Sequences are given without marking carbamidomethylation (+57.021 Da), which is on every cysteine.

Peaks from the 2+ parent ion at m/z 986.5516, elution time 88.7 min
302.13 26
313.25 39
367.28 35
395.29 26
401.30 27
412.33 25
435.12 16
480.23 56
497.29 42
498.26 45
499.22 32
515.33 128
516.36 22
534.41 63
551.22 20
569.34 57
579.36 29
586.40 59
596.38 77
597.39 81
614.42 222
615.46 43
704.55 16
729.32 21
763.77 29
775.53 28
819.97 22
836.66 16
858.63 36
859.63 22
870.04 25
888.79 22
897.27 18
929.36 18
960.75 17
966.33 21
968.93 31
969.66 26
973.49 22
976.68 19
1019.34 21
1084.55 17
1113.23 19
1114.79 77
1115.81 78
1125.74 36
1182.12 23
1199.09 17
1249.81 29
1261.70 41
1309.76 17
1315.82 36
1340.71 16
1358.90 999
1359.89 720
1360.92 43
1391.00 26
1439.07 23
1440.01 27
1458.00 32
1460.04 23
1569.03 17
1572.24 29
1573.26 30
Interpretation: VSDVNVPFPEIAAVFVLR - 0.99
Chemical formula: C93H146N22O25
Intensity explained: 70%
Protein match: Uncharacterized protein (Tb09.211.1880, Q38DW6)
Protein positions: 298-315
Protein's organism: Trypanosoma brucei
Precursor neutral mass: 1971.089 Da
Annotated peaks:
ion	m/z
b3	302.13
b4	401.30
b5-H2O	497.29
b5-NH3	498.26
b5	515.33
y4	534.41
a6	586.40
b6-H2O	596.38
b6-NH3	597.39
b6	614.42
y6	704.55
y7	775.53
b8	858.63
b8 M+1	859.63
y8	888.79
b10	1084.55
y10	1114.79
y12	1358.90
y12 M+1	1359.89
y13-H2O	1440.01
y13	1458.00

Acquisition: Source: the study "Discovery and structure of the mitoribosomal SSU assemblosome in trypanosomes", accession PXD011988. Species: Trypanosoma brucei brucei TREU927. The sample: strain: TREU927; material: affinity-purified mitoribosomal small subunit assembly intermediate. Protease used: trypsin. The measurements were made on LTQ Orbitrap Elite. Fragment m/z values are accurate only to about 0.5.